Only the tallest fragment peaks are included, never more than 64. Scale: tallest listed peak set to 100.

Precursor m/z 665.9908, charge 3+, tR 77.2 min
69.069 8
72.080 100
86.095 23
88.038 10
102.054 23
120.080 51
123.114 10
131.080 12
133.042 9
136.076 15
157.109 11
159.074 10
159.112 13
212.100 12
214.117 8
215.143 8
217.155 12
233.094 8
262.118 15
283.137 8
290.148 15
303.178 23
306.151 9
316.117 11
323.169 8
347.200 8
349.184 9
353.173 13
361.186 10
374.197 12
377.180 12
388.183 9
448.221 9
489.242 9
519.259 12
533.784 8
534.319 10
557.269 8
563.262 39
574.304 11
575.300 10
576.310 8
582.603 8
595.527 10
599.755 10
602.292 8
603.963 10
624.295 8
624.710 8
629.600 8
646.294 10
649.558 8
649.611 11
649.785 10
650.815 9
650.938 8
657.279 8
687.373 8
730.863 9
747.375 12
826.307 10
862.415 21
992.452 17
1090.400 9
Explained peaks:
303.178  y2 +QR
563.262  y4 +EM
747.375  y6 +AL
374.197  y6 2+
862.415  y7 +D
159.074  b2 +SA
377.180  b4 +FA
448.221  b5 +A
519.259  b6 +A
157.109  y1-H2O
602.292  b7-H2O
131.080  a2
290.148  internal-AFA
316.117  internal-EDA
361.186  internal-AFAA
388.183  internal-TGQT
72.080  immonium V
86.095  immonium L/I
102.054  immonium E
120.080  immonium F
Best candidate: SAFAAATGQTVEDALEMQR
How sure: probable
Modified residues: none
Precursor mass error: +6.9 ppm
Explained intensity: 50%
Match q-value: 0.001
Order not fixed by the main ion series: S1-A2, F3-A4, T7-E12, A14-L15, E16-M17, Q18-R19

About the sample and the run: Taxon: Haloferax mediterranei ATCC 33500. The digest was prepared with trypsin. The technique used to fragment the peptides was CID.